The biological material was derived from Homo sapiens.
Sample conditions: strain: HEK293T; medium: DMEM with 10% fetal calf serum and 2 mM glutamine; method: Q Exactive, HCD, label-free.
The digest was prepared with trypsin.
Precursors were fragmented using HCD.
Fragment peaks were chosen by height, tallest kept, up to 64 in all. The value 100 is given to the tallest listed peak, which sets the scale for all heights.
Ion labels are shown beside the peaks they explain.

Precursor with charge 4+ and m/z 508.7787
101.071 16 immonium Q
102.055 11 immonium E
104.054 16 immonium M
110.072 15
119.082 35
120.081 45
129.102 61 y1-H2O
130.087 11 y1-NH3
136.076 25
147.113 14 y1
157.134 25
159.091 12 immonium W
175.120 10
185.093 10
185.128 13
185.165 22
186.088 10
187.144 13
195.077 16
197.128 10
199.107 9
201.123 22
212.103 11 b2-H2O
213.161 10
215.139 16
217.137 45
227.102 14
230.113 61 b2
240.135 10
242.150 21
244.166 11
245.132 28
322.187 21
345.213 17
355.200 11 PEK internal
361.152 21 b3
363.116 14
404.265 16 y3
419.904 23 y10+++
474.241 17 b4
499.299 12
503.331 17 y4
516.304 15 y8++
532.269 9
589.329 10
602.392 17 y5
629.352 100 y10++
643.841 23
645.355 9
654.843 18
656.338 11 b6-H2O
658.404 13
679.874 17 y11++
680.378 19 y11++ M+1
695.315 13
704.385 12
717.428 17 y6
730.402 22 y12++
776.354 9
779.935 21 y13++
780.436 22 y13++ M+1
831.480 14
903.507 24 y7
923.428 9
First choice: TQMLVTTPEKWDVVTRK - 0.99
Elemental formula: C90H150N24O27S | Calculated mass: 2031.0823 Da | Precursor error: +1.7 ppm | Matched intensity: 49% | Bonds covered: 13 of 16 | Species: Homo sapiens | Measured neutral mass: 2031.086 Da